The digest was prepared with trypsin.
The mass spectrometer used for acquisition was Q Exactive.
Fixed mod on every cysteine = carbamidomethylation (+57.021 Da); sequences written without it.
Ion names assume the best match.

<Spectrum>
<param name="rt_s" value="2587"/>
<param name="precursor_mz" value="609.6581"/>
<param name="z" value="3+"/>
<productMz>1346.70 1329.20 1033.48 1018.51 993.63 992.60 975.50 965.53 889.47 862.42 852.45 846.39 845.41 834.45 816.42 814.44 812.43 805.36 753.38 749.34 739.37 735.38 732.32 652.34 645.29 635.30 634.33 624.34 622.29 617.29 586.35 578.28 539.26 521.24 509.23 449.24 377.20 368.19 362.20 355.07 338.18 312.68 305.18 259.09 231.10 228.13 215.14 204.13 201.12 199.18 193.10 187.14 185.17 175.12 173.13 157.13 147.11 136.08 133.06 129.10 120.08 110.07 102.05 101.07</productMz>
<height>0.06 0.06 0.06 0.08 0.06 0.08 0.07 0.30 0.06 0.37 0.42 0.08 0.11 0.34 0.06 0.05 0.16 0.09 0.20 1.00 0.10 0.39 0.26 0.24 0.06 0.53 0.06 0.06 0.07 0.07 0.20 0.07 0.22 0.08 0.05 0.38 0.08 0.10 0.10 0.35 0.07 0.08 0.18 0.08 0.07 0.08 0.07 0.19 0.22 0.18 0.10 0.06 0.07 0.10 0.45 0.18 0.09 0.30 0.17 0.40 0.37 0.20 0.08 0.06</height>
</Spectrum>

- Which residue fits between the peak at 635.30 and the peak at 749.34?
  They sit 114.04 apart, and that matches asparagine (N) (residue mass 114.04).

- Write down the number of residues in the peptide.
  It has 18 residues.

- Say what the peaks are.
  imm E 102.05, imm H 110.07, y1-H2O 129.10, y1 147.11, a2 173.13, internal IT-CO 187.14, b2 201.12, y2 204.13, internal IT 215.14, internal NI 228.13, y3 305.18, b3 338.18, y4 362.20, b7-H2O++ 368.19, b7++ 377.20, y5 449.24, b5-H2O 521.24, b5 539.26, y6 578.28, y7-H2O 617.29, a6 624.34, b6-H2O 634.33, y7 635.30, b6 652.34, y8-NH3 732.32, b7-H2O 735.38, y8 749.34, b7 753.38, b8-H2O 834.45, y9-NH3 845.41, b8 852.45, y9 862.42, b9 965.53, y10 975.50

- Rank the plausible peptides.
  {"LSHSNITVLINGESGTGK": "99%"}

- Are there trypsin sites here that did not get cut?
  Zero missed sites.

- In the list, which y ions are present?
  y1, y2, y3, y4, y5, y6, y7, y8, y9 and y10.

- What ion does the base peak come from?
  For m/z 749.34, the assignment is y8: the last 8 residues (NGESGTGK), charge 1+.

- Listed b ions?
  b2, b3, b5, b6, b7, b8 and b9.